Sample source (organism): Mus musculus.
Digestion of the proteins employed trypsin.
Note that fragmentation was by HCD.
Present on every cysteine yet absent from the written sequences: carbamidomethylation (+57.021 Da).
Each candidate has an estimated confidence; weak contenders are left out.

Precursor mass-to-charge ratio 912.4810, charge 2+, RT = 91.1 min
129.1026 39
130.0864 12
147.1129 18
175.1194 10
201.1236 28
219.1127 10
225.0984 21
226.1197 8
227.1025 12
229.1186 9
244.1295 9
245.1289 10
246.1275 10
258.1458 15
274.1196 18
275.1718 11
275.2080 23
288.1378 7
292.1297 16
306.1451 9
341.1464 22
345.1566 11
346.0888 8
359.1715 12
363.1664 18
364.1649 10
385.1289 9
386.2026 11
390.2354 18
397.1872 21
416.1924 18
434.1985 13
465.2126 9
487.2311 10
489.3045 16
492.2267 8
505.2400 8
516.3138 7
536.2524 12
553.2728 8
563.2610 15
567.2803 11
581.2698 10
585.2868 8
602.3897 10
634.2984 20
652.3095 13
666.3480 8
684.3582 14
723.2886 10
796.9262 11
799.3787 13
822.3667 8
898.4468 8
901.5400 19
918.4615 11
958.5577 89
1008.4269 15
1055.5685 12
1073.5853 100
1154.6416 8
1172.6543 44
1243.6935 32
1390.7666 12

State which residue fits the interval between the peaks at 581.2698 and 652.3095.
The observed gap, 71.0397, agrees with the residue mass of alanine (A), 71.0371.

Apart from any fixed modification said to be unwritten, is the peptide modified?
Yes, the peptide carries deamidation on N9.

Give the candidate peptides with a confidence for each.
AAFGSFAVN[+0.9840]GPTTLVDKK
ID confidence: secure

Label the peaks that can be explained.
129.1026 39 y1-H2O
130.0864 12 y1-NH3
147.1129 18 y1
175.1194 10 ?
201.1236 28 ?
219.1127 10 internal AF
225.0984 21 ?
226.1197 8 ?
227.1025 12 ?
229.1186 9 ?
244.1295 9 internal DK
245.1289 10 ?
246.1275 10 ?
258.1458 15 ?
274.1196 18 internal FGS-H2O
275.1718 11 ?
275.2080 23 y2
288.1378 7 ?
292.1297 16 internal FGS
306.1451 9 internal SFA
341.1464 22 ?
345.1566 11 ?
346.0888 8 ?
359.1715 12 ?
363.1664 18 internal AFGS
364.1649 10 ?
385.1289 9 ?
386.2026 11 ?
390.2354 18 y3
397.1872 21 ?
416.1924 18 b5-H2O
434.1985 13 ?
465.2126 9 ?
487.2311 10 ?
489.3045 16 y4
492.2267 8 ?
505.2400 8 ?
516.3138 7 ?
536.2524 12 ?
553.2728 8 ?
563.2610 15 b6-H2O
567.2803 11 ?
581.2698 10 b6
585.2868 8 ?
602.3897 10 y5
634.2984 20 b7-H2O
652.3095 13 b7
666.3480 8 ?
684.3582 14 ?
723.2886 10 ?
796.9262 11 ?
799.3787 13 ?
822.3667 8 ?
898.4468 8 ?
901.5400 19 y8
918.4615 11 ?
958.5577 89 y9
1008.4269 15 ?
1055.5685 12 y10-H2O
1073.5853 100 y10
1154.6416 8 y11-H2O
1172.6543 44 y11
1243.6935 32 y12
1390.7666 12 y13

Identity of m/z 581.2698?
Ion b6 is the peak at m/z 581.2698: the first 6 residues (AAFGSF), charge 1+.

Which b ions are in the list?
b6 and b7.

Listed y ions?
y1, y2, y3, y4, y5, y8, y9, y10, y11, y12 and y13.

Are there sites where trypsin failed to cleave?
1 missed, following K17.